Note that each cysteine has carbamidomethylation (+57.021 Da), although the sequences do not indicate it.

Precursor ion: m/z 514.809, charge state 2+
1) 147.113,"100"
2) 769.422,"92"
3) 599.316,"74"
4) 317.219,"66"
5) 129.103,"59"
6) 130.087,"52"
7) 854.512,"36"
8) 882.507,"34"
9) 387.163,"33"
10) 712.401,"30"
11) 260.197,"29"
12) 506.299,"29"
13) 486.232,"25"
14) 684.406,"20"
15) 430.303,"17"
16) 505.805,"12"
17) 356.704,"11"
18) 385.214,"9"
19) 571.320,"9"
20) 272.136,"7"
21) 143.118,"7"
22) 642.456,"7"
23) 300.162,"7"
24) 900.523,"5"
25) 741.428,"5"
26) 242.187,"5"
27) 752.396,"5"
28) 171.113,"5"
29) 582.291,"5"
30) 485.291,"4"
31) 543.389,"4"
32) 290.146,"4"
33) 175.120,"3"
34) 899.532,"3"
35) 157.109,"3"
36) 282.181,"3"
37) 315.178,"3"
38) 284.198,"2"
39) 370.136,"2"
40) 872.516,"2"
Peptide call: RDDVLIGLK (99%)
Formula: C45H81N13O14
Calculated monoisotopic mass: 1027.6026 Da
Share of listed intensity explained: 97%
Observed mass: 1027.603 Da
Matched peaks:
1) 147.113,"100" [y(1)]
2) 769.422,"92" [b(7)]
3) 599.316,"74" [b(5)]
4) 317.219,"66" [y(3)]
5) 129.103,"59" [y(1)-H2O]
6) 130.087,"52" [y(1)-NH3]
7) 854.512,"36" [a(8)]
8) 882.507,"34" [b(8)]
9) 387.163,"33" [b(3)]
10) 712.401,"30" [b(6)]
11) 260.197,"29" [y(2)]
12) 506.299,"29" [p-NH3++]
13) 486.232,"25" [b(4)]
14) 684.406,"20" [a(6)]
15) 430.303,"17" [y(4)]
16) 505.805,"12" [p-H2O++]
17) 356.704,"11" [b(6)++]
18) 385.214,"9" [b(7)++]
19) 571.320,"9" [a(5)]
20) 272.136,"7" [b(2)]
21) 143.118,"7" [internal IG-CO]
22) 642.456,"7" [y(6)]
23) 300.162,"7" [b(5)++]
24) 900.523,"5" [unknown]
25) 741.428,"5" [a(7)]
26) 242.187,"5" [y(2)-H2O]
27) 752.396,"5" [b(7)-NH3]
28) 171.113,"5" [internal IG]
29) 582.291,"5" [b(5)-NH3]
30) 485.291,"4" [unknown]
31) 543.389,"4" [y(5)]
32) 290.146,"4" [unknown]
33) 175.120,"3" [unknown]
34) 899.532,"3" [unknown]
35) 157.109,"3" [unknown]
36) 282.181,"3" [unknown]
37) 315.178,"3" [unknown]
38) 284.198,"2" [internal LIG]
39) 370.136,"2" [b(3)-NH3]
40) 872.516,"2" [y(8)]

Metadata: Experimental condition: run type: standard. Fragmentation: HCD. The sample consists of synthetic peptides.